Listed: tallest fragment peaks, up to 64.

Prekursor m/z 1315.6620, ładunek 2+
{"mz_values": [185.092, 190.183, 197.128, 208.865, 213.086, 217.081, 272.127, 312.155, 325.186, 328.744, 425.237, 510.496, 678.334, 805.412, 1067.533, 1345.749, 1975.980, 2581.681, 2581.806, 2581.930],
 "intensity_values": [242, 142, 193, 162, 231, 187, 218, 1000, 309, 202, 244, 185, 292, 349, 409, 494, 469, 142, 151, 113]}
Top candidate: DPVLTQYLLDELYYVATSEIER
Match probability: 0.60
Assigned peaks: 312.155 b3 | 1067.533 y9 | 805.412 y7 | 425.237 b4 | 185.092 a2 | 213.086 b2 | 197.128 internal PV | 217.081 internal SE

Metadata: Species of origin: Schistosoma mansoni. The sample: material: male head; time: adult, 45 days after mouse infection; sex: male. enzyme=trypsin.